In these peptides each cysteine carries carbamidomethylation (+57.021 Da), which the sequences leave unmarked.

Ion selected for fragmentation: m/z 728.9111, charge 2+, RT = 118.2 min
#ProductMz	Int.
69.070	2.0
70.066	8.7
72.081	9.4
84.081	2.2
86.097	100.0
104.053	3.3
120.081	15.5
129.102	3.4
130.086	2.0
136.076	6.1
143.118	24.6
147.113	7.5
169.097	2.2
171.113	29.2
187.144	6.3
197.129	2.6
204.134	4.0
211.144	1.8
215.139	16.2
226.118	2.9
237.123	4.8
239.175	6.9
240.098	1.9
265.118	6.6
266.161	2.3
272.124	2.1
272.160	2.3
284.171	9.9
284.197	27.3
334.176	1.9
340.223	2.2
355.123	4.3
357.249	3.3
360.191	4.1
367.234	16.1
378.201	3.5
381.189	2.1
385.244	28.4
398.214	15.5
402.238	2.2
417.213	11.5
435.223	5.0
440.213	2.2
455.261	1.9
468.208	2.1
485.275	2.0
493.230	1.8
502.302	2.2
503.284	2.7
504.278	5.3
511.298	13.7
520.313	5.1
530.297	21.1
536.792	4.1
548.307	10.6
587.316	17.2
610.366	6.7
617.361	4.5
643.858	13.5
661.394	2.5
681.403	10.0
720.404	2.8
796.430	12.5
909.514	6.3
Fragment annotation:
147.113: y1 +K
284.171: y2 +H
398.214: y3 +N
511.298: y4 +L
610.366: y5 +V
681.403: y6 +A
796.430: y7 +D
909.514: y8 +I
455.261: y8++
536.792: y9++ +Y
587.316: y10++ +T
643.858: y11++ +I
171.113: b2 +GI
284.197: b3 +I
385.244: b4 +T
548.307: b5 +Y
661.394: b6 +I
129.102: y1-H2O
130.086: y1-NH3
266.161: y2-H2O
381.189: y3-NH3
367.234: b4-H2O
530.297: b5-H2O
143.118: a2
357.249: a4
520.313: a5
720.404: prec-NH3++
187.144: internal-IT-CO
197.129: internal-IT-H2O
215.139: internal-IT
237.123: internal-TY-CO
265.118: internal-TY
360.191: internal-ITY-H2O
378.201: internal-ITY
493.230: internal-TYID
72.081: V immonium
84.081: K-NH3 immonium
86.097: L/I immonium
136.076: Y immonium
Possible peptides:
1. GIITYIDAVLNHK, probability 0.99
Modifications: none
Elemental formula: C67H109N17O19
Monoisotopic mass: 1455.8086 Da
Mass error: -0.6 ppm
Explained intensity: 82%
Backbone bonds with an ion: 11 of 12
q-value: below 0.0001
Source protein: Alpha-amylase (CNAG_03146, J9VPG5)
Residues: 162-174
Organism: Cryptococcus neoformans
Measured neutral mass: 1455.808 Da

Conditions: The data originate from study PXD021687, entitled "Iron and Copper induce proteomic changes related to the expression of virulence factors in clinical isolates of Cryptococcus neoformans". organism=Cryptococcus neoformans VNI. The digest was prepared with trypsin. The measurements were made on Q Exactive HF.